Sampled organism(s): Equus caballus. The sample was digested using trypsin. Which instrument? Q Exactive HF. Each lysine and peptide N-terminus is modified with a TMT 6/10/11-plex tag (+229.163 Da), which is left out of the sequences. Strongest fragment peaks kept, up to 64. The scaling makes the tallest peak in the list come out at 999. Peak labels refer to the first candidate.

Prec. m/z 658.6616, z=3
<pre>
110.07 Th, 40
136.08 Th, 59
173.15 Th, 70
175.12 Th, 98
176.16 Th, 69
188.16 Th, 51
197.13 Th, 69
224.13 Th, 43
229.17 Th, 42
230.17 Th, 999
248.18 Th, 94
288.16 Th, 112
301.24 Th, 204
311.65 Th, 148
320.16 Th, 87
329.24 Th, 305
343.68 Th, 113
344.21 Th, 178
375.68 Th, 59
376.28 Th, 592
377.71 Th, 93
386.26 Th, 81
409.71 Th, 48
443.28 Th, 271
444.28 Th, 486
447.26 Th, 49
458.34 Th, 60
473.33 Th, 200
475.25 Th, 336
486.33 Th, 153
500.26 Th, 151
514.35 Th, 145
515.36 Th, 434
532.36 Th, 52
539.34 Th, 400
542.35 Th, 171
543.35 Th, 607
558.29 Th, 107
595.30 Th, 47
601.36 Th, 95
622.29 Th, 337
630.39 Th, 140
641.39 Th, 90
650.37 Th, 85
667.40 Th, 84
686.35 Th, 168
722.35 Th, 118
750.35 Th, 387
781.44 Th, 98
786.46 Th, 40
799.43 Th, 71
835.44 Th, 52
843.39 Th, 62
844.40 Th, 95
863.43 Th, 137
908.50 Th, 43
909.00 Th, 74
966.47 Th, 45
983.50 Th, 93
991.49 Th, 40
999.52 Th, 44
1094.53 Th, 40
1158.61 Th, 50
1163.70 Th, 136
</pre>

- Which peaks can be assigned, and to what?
  376.28 y1 +K, 539.34 y2 +Y, 667.40 y3 +Q, 781.44 y4 +N, 983.50 y6 +SD, 344.21 b1 +N, 475.25 b2 +M, 622.29 b3 +M(ox), 750.35 b4 +Q, 863.43 b5 +I, 991.49 b6 +Q, 650.37 y3-NH3, 966.47 y6-NH3, 1094.53 y7-NH3, 558.29 b3-CH4SO, 686.35 b4-CH4SO, 799.43 b5-CH4SO, 447.26 a2, 722.35 a4, 835.44 a5, 136.08 imm Y, 230.17 cleaved tag

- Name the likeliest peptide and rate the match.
  NMM(ox)QIQSDNQYK
Confidence in the match: 95%
Other possibilities: none found